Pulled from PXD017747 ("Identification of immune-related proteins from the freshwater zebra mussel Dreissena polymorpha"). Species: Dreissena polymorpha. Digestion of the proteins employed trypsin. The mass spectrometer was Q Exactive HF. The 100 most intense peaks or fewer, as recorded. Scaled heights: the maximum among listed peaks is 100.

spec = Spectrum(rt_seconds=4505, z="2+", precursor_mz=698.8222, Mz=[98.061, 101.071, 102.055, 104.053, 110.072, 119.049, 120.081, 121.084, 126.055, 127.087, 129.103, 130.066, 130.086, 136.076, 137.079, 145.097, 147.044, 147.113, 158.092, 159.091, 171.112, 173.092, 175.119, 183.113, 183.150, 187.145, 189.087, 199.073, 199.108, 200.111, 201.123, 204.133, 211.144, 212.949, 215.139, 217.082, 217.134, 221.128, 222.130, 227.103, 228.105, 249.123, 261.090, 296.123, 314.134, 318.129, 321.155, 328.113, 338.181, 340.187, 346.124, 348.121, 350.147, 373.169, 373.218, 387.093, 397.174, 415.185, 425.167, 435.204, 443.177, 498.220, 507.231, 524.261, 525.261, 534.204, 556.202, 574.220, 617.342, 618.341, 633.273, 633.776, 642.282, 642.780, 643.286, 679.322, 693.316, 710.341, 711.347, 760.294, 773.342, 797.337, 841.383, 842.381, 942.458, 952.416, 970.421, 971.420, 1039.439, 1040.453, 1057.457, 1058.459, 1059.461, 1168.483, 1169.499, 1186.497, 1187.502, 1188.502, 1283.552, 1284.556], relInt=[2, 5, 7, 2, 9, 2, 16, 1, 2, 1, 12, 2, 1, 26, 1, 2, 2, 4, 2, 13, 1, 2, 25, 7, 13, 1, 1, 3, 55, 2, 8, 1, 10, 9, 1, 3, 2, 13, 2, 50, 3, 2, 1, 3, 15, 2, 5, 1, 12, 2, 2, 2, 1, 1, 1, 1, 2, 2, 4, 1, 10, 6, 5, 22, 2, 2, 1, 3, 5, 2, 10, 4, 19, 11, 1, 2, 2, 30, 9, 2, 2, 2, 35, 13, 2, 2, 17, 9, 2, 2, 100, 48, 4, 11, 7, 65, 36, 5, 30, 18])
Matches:
- IPESEMWWYR, 0.99
Modifications: none | Precursor error: +1.2 ppm | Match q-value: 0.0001 | Protein's organism: Dreissena polymorpha | Order taken from the database: none
Fragment annotation:
175.12 y1+
338.18 y2+
524.26 y3+
710.34 y4+
841.38 y5+
970.42 y6+
1057.46 y7+
1186.50 y8+
1283.55 y9+
642.28 y9++
211.14 b2+
340.19 b3+
158.09 y1-NH3+
321.16 y2-NH3+
507.23 y3-NH3+
693.32 y4-NH3+
952.42 y6-H2O+
1039.44 y7-H2O+
1168.48 y8-H2O+
633.27 y9-H2O++
183.15 a2+
189.09 internal-ES-CO
199.07 internal-ES-H2O
199.11 internal-PE-CO
217.08 internal-ES
227.10 internal-PE
261.09 internal-EM
296.12 internal-PES-H2O
314.13 internal-PES
318.13 internal-MW
328.11 internal-ESE-H2O
346.12 internal-ESE
348.12 internal-SEM
350.15 internal-WY
373.17 internal-WW
443.18 internal-PESE
534.20 internal-SEMW
574.22 internal-PESEM
760.29 internal-PESEMW
102.06 E immonium
104.05 M immonium
136.08 Y immonium
159.09 W immonium
137.08 Y immonium M+1
200.11 internal-PE-CO M+1
228.11 internal-PE M+1
525.26 y3+ M+1
633.78 y9-H2O++ M+1
642.78 y9++ M+1
643.29 y9++ M+2
711.35 y4+ M+1
842.38 y5+ M+1
971.42 y6+ M+1
1058.46 y7+ M+1
1059.46 y7+ M+2
1187.50 y8+ M+1
1188.50 y8+ M+2
1284.56 y9+ M+1